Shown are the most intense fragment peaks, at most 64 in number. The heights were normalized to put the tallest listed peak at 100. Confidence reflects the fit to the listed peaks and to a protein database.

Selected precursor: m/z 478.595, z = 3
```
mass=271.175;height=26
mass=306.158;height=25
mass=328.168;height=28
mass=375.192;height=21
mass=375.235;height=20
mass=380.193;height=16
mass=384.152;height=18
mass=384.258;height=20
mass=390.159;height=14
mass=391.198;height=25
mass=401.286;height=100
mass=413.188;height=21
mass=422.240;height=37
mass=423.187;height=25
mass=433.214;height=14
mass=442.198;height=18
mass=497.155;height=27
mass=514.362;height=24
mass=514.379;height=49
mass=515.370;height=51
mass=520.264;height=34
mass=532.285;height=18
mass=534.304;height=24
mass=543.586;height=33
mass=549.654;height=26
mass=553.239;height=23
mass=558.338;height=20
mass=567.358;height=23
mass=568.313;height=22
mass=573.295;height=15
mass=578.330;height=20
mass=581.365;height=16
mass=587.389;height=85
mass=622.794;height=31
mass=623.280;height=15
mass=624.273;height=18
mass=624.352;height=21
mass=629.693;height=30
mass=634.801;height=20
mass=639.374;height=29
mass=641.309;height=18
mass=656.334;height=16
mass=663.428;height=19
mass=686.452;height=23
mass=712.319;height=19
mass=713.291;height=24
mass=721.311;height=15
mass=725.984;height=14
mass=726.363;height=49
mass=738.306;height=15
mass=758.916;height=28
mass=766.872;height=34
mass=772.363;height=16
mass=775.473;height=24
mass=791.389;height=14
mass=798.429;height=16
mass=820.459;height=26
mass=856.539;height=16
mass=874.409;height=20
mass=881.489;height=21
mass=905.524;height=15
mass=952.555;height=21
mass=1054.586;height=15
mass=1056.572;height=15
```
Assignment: EGNTKEGGFLLLR (0.90)
Calculated monoisotopic mass: 1432.7674 Da | Share of listed intensity explained: 17% | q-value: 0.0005 | Protein: Protein translocase subunit SecA (secA, A0A1M5JL05) | Taxon: Flavobacterium johnsoniae | Neutral mass: 1432.763 Da | Residues whose order the peaks leave open: E1-G2, N3-E6, G7-F9, L11-R13
Peak labels: 401.29: y3 | 514.38: y4 | 775.47: y7 | 624.35: y11^2+ | 271.18: y2-17 | 384.26: y3-17 | 558.34: y10-18^2+ | 384.15: b4-18

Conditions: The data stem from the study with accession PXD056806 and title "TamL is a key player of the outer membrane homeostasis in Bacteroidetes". The specimen is from Flavobacterium johnsoniae. The study asks what the TamA-like lipoprotein TamL does in the Bacteroidota Flavobacterium johnsoniae, using an IPTG-controlled TamL depletion strain. Cells were grown with IPTG (TamL expressed) or without it (TamL depleted), and outer membrane fractions and outer membrane vesicles were compared by label-free proteomics, with lipidomics and pull-downs as further analyses. Proteolytic enzyme: trypsin. Acquired on timsTOF Pro.